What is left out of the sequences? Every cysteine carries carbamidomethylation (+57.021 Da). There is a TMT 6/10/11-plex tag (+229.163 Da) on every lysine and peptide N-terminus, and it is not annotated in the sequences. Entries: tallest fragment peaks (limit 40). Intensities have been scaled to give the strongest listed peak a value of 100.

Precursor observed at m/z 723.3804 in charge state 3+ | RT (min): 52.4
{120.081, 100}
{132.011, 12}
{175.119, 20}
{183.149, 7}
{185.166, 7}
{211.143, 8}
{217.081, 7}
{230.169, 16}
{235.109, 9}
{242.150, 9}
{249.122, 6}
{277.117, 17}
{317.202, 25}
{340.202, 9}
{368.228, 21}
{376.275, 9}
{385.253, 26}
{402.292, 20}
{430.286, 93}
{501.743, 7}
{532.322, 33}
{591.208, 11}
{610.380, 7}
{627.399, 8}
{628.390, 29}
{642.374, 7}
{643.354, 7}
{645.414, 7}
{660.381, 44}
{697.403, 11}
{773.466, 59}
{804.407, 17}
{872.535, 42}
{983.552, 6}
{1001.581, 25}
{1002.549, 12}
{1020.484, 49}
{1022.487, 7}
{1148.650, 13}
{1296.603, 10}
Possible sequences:
1. SIP(+15.99)TCTDFEVIQFPLR, 0.60
2. something else, 0.40
Measured neutral mass: 2167.119 Da
Ions assigned: 120.08 is immonium F; 175.12 is y1; 183.15 is int(PL-CO); 211.14 is int(PL); 217.08 is int(TD); 230.17 is whole tag; 242.15 is int(IQ); 249.12 is int(FE-CO); 277.12 is int(FE); 317.20 is b1; 368.23 is y3-NH3; 385.25 is y3; 402.29 is a2; 430.29 is b2; 532.32 is y4; 591.21 is int(P(+15.99)TCTD); 643.35 is y5-NH3; 660.38 is y5; 773.47 is y6; 804.41 is b5; 872.54 is y7; 1001.58 is y8; 1020.48 is b7; 1148.65 is y9; 1296.60 is b9

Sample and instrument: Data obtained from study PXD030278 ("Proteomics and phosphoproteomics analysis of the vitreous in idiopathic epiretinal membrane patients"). Sampled organism(s): Homo sapiens. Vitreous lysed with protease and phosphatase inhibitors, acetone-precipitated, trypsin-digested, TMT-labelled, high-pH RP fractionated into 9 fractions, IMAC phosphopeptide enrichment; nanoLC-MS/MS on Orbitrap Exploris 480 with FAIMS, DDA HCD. Cleaved with trypsin. Fragmentation: HCD; instrument: Orbitrap Exploris 480.